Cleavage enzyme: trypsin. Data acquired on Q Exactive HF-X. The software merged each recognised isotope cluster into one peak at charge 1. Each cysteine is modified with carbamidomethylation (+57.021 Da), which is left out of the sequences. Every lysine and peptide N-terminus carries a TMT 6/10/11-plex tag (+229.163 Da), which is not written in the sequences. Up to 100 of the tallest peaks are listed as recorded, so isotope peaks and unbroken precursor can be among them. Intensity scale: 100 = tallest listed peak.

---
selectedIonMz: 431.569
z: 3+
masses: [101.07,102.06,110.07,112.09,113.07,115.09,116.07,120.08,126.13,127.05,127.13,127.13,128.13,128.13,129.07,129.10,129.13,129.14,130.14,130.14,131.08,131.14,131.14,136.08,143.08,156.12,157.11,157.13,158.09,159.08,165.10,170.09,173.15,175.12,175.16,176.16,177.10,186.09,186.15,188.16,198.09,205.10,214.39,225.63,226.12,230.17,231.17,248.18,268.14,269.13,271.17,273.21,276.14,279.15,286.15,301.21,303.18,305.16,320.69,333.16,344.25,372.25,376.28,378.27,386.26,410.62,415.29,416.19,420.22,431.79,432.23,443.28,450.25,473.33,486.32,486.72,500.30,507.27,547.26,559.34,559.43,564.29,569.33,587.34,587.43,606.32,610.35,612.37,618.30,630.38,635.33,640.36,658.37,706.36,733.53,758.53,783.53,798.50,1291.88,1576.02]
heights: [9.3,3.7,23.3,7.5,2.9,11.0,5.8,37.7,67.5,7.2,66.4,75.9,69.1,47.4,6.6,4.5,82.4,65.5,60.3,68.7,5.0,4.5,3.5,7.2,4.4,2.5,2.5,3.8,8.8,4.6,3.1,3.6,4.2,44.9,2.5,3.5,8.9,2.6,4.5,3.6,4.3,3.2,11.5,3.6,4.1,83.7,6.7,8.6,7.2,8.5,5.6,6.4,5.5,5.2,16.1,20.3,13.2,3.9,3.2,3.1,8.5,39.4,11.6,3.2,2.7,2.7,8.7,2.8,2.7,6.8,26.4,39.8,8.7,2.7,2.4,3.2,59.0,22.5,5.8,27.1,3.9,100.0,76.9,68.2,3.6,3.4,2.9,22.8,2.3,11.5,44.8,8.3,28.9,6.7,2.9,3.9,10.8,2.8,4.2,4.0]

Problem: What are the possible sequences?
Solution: AAAGSAAGGFQR (prob. 99%)

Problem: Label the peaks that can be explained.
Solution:
* 175.12 = y1
* 303.18 = y2
* 450.25 = y3
* 225.63 = y3++
* 507.27 = y4
* 564.29 = y5
* 635.33 = y6
* 706.36 = y7
* 301.21 = b1
* 372.25 = b2
* 443.28 = b3
* 500.30 = b4
* 587.34 = b5
* 658.37 = b6
* 157.11 = y1-H2O
* 158.09 = y1-NH3
* 286.15 = y2-NH3
* 547.26 = y5-NH3
* 618.30 = y6-NH3
* 569.33 = b5-H2O
* 640.36 = b6-H2O
* 273.21 = a1
* 344.25 = a2
* 415.29 = a3
* 559.34 = a5
* 630.38 = a6
* 115.09 = int AA-CO
* 129.07 = int AG
* 131.08 = int SA-CO
* 143.08 = int AA
* 159.08 = int SA
* 177.10 = int GF-CO
* 186.09 = int AGG
* 205.10 = int GF
* 276.14 = int FQ
* 333.16 = int GFQ
* 101.07 = Imm-Q
* 112.09 = Imm-R-NH3
* 120.08 = Imm-F
* 230.17 = whole tag
* 126.13 = reporter
* 127.13 = reporter
* 127.13 = reporter
* 128.13 = reporter
* 128.13 = reporter
* 129.13 = reporter
* 129.14 = reporter
* 130.14 = reporter
* 130.14 = reporter
* 131.14 = reporter
* 131.14 = reporter
* 231.17 = whole tag M+1

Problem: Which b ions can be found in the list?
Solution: b1, b2, b3, b4, b5 and b6.